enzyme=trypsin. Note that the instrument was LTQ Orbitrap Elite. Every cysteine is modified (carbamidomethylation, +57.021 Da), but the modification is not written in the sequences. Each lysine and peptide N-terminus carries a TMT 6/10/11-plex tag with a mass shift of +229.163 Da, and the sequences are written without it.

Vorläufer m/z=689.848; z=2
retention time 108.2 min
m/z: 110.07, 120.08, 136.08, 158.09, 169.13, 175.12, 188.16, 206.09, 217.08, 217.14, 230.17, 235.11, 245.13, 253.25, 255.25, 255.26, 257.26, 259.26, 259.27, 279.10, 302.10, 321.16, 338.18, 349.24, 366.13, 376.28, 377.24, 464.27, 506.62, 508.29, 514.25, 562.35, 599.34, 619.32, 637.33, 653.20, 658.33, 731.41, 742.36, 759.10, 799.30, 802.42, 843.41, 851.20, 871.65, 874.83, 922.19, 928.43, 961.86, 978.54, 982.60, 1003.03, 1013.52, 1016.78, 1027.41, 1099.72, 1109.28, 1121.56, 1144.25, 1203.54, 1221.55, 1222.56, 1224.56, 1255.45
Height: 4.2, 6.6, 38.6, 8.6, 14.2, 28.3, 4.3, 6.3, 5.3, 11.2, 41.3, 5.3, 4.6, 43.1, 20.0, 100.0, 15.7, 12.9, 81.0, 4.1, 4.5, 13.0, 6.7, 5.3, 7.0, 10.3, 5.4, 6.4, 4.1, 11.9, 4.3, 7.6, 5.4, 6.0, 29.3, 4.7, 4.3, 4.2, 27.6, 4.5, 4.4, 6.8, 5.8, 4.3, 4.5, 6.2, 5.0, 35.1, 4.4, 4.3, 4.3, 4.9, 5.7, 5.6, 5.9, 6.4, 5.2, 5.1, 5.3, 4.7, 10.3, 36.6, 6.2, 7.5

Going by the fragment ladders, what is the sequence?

Given a precursor m/z of 689.848 and a charge of 2+, the neutral mass equals 1377.681 Da.

y ions in order from the C-terminus, measured from water plus a proton (19.018):
y1 175.12: +156.10 = R
y2 338.18: +163.06 = Y
y4 508.29: +170.11 = possibly A + V, or G + L/I (order not shown)
y5 637.33: +129.04 = E
Whole peptide (MH+) minus the last y ion: 741.36 = a gap of unknown composition

b ions, from the N-terminus, starting at a proton (1.007):
b1 377.24: +376.23 = F with the terminal +229.16
b2 464.27: +87.03 = S
b4 742.36: +278.09 = possibly D + Y, or F + M, or M + M(+15.99) (order not shown)
b ion 928.43: +186.07 = possibly W, or A + D, or E + G (order not shown)
Between the last b ion and the whole peptide (MH+ - H2O): 432.25 = a gap of unknown composition

Given the precursor mass, the b ion at 928.43 and the y ion at 508.29 break bonds that are 57.02 apart: G
Given the precursor mass, the b ion at 928.43 and the y ion at 338.18 break bonds that are 113.09 apart: L/I

Reading, N- to C-terminus: FS[gap 278.09]EGLYR (unresolved stretches are given as masses). Any L could be I.

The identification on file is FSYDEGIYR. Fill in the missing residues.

The gap of 278.09 is YD, calculated 278.090.
Total: 1377.677 Da calculated, 1377.681 Da from the precursor.

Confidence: 0.99
Fragment annotation: 230.17 (whole tag), 136.08 (Imm-Y), 928.43 (b6), 637.33 (y5), 175.12 (y1), 742.36 (b4), 321.16 (y2-NH3), 508.29 (y4), 158.09 (y1-NH3), 366.13 (int SYD), 338.18 (y2), 120.08 (Imm-F), 464.27 (b2), 619.32 (y5-H2O), 599.34 (a3), 377.24 (b1), 349.24 (a1), 302.10 (int DEG)